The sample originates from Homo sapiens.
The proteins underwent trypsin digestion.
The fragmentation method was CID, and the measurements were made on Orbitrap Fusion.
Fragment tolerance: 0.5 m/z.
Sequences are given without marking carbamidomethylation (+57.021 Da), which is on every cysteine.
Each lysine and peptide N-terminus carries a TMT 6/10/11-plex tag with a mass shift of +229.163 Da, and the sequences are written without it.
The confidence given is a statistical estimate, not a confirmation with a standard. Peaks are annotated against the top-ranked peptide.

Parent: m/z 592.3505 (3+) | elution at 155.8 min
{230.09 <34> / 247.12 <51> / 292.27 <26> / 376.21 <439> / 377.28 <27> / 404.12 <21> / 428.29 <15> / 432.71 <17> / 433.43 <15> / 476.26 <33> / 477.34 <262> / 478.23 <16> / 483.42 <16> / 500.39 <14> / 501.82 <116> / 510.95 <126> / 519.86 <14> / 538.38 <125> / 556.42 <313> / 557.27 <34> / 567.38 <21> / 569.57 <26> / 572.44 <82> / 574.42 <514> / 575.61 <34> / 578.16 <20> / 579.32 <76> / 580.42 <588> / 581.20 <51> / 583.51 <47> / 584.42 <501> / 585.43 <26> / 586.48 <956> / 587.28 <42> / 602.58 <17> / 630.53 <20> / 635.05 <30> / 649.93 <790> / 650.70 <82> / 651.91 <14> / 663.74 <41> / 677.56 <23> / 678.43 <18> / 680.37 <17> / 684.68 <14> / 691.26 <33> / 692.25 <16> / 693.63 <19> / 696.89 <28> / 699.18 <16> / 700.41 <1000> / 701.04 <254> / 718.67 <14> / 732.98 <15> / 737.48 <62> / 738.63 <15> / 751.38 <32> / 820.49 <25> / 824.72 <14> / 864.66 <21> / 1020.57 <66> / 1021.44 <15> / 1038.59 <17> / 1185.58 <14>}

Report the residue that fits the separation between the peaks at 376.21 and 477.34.
That is a gap of 101.13, so it matches threonine (T) (residue mass 101.05).

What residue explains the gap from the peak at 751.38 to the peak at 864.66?
Subtraction gives 113.28, which matches the residue mass of leucine or isoleucine (L/I) (113.08).

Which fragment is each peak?
y1 376.21 | y2 477.34 | y4 737.48 | b3 579.32 | b5 751.38 | b6 864.66 | b7 2+ 476.26 | b8 1038.59 | b10 2+ 649.93 | b11 2+ 700.41 | y3-H2O 572.44 | b8-H2O 1020.57 | b8-H2O 2+ 510.95 | b9-H2O 2+ 584.42 | parent-H2O 3+ 586.48 | y1 iso1 377.28 | y2 iso1 478.23 | y4 iso1 738.63 | b8-H2O iso1 1021.44

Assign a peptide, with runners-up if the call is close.
VYSTALSSFLTK [firm]

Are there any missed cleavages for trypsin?
Missed cleavages: none.

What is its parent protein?
Myb-binding protein 1A (MYBBP1A, Q9BQG0), residues 977 to 988.

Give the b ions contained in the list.
b3, b5, b6, b7, b8, b10 and b11.

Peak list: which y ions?
y1, y2 and y4.